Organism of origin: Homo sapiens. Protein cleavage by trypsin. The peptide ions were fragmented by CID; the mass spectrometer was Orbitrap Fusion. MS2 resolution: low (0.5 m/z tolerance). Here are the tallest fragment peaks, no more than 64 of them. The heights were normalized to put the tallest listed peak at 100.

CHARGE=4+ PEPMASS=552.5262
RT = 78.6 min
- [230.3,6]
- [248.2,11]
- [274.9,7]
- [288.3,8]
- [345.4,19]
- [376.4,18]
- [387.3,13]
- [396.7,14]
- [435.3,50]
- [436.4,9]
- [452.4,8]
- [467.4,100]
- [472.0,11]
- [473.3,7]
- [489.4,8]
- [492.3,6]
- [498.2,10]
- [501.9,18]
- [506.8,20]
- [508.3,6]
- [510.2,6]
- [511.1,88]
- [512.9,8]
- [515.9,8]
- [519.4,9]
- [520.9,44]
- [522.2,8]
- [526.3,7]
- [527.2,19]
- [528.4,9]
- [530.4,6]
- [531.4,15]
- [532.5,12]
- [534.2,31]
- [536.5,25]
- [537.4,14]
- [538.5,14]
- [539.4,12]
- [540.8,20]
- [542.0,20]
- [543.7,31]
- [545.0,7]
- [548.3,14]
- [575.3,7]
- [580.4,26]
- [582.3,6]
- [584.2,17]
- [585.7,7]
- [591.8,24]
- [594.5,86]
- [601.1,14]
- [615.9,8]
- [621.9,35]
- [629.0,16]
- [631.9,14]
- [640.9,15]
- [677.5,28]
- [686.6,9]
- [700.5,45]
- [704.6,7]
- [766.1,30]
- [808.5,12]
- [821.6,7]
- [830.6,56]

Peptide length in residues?
It contains 15 residues.

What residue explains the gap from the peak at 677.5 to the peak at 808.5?
The gap comes to 131.0. The residue that fits is methionine (M), residue mass 131.0.

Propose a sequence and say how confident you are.
[TMT6plex]-DFHHHHFPDMEIFLR
P(correct): 99%

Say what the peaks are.
- y4++, 274.9
- y2, 288.3
- y3, 435.3
- y3 iso1, 436.4
- b5++, 452.4
- b9+++, 467.4
- b2, 492.3
- y8++ or b10+++, 511.1
- b6++, 520.9
- y12+++, 527.2
- y4-H2O, 530.4
- y4, 548.3
- y9-H2O++, 575.3
- y9++, 584.2
- b7++, 594.5
- y14+++, 621.9
- y5, 677.5
- b9++, 700.5
- b10++, 766.1
- y6, 808.5
- b11++, 830.6

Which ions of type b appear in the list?
b2, b5, b6, b7, b9, b10 and b11.

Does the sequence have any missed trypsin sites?
None were missed.

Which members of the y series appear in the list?
y2, y3, y4, y5, y6, y9, y12 and y14.